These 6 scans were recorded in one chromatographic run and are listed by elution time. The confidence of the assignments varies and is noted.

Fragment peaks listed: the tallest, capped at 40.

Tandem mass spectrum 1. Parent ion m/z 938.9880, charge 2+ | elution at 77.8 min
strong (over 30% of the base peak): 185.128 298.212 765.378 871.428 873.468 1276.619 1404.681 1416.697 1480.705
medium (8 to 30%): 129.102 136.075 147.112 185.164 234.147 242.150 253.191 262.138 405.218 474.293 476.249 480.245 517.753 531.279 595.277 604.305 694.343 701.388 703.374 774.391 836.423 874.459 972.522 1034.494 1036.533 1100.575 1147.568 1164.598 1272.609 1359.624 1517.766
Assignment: IAIVGSGN[Deamidated]GAVTAAVDM[Oxidation]VSK
Probability correct: 0.90
Calculated mass: 1875.9612 Da
Cleavages seen: 12 of 19
Fragment matches: y1 = 147.112, y2 = 234.147, y4 = 480.245, y5 = 595.277, y6 = 694.343, y7 = 765.378, y8 = 836.423, y10 = 1036.533, y12 = 1164.598, y16 = 1480.705, b2 = 185.128, b3 = 298.212, y1-H2O = 129.102, y5-CH4SO = 531.279, y9-CH4SO = 873.468, y12-NH3 = 1147.568, y16-CH4SO = 1416.697, int. AAV = 242.150

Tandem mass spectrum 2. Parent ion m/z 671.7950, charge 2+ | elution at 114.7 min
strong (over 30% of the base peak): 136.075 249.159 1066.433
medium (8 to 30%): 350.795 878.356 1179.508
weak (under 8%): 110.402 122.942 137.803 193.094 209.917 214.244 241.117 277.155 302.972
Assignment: YLSTPLYSFDD and a sodium ion in place of a proton (+21.982 Da), position not fixed by the fragments
Probability correct: 0.40
Fragment matches: y7 = 878.356, y9 = 1066.433, y10 = 1179.508, b2 = 277.155, a2 = 249.159, Y immonium = 136.075

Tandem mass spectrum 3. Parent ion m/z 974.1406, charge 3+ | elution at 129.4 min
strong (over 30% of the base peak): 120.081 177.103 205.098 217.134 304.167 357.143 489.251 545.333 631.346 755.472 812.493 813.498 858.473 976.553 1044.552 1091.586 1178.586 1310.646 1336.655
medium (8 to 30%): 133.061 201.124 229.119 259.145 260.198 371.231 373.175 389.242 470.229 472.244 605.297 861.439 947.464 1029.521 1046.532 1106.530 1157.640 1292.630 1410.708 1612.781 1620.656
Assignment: GFVFPGSDIYGGLSNTW[Dioxidation]DYGPLGVELK
Probability correct: 0.35
Fragment matches: y2 = 260.198, y3 = 389.242, y5 = 545.333, y7 = 755.472, y8 = 812.493, b2 = 205.098, b3 = 304.167, b13 = 1310.646, b16 = 1612.781, y3-H2O = 371.231, y20-NH3^2+ = 1106.530, b13-H2O = 1292.630, a2 = 177.103, int. LS = 201.124, int. DI = 229.119, int. PGSD = 357.143, int. GSDI = 373.175, int. PGSDI = 470.229, F immonium = 120.081

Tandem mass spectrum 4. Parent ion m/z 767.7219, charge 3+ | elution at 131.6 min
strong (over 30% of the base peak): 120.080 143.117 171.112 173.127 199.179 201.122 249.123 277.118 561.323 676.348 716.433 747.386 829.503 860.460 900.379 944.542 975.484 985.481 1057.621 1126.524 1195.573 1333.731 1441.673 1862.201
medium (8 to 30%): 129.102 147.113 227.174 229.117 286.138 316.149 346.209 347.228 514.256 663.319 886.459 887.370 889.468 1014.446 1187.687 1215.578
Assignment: GLDSGTAFEILSIDIADVDISK, carrying a sodium ion in place of a proton (+21.982 Da) at an undetermined site
Probability correct: 0.40
Fragment matches: y1 = 147.113, y3 = 347.228, y5 = 561.323, y6 = 676.348, y7 = 747.386, y8 = 860.460, y9 = 975.484, b2 = 171.112, b9 = 900.379, b11 = 1126.524, b14 = 1441.673, y1-H2O = 129.102, b12-H2O = 1195.573, a2 = 143.117, int. ADV = 286.138, int. SID = 316.149, F immonium = 120.080

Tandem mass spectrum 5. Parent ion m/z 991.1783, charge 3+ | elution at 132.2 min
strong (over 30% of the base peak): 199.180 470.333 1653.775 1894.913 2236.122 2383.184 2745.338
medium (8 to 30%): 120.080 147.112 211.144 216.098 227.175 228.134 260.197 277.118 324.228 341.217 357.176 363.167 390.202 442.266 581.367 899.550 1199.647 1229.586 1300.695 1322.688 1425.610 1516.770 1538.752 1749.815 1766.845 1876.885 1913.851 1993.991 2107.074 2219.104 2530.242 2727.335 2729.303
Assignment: LLNTFFELVQIDSETGNESTIQPILK with a sodium ion in place of a proton (+21.982 Da); the site is not settled
Probability correct: 0.90
Source protein: M20/M25/M40 family metallo-hydrolase (D7S40_03605, A0A641ABF2)
Fragment matches: y1 = 147.112, y2 = 260.197, y4 = 470.333, y8 = 899.550, y11 = 1199.647, y12 = 1300.695, y14 = 1516.770, y15 = 1653.775, y16 = 1766.845, y17 = 1894.913, y18 = 1993.991, y19 = 2107.074, y20 = 2236.122, y21 = 2383.184, y22 = 2530.242, y24 = 2745.338, b2 = 227.175, b3 = 341.217, b4 = 442.266, y5-NH3 = 581.367, y16-NH3 = 1749.815, y17-H2O = 1876.885, y20-NH3 = 2219.104, y24-H2O = 2727.335, a2 = 199.180, int. PI = 211.144, int. NT = 216.098, int. LN = 228.134, int. FE = 277.118, int. PIL = 324.228, int. NTF = 363.167, int. FEL = 390.202, F immonium = 120.080

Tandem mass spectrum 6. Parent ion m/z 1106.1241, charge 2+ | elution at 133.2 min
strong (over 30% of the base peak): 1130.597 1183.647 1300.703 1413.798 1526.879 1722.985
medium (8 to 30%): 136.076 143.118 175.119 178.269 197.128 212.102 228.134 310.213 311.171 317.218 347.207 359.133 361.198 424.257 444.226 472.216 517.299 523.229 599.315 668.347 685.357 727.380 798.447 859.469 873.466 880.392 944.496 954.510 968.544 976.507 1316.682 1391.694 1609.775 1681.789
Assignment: GFGINPVIIK[Acetyl]SVAEQVAEVAK
Probability correct: 0.40
Fragment matches: y3 = 317.218, y5 = 517.299, y8 = 873.466, y9 = 944.496, y11 = 1130.597, y12 = 1300.703, y13 = 1413.798, y14 = 1526.879, y16 = 1722.985, b7 = 685.357, b8 = 798.447, y7-NH3 = 727.380, b5-NH3 = 472.216, b7-NH3 = 668.347, int. PV = 197.128, int. NP = 212.102, int. IN = 228.134, int. PVI = 310.213, int. NPV = 311.171, K(ac) immonium = 143.118

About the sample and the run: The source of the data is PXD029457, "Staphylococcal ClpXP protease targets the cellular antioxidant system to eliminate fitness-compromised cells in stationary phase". Species of origin: Staphylococcus aureus. enzyme=trypsin. Spectrometer: Orbitrap Fusion Lumos.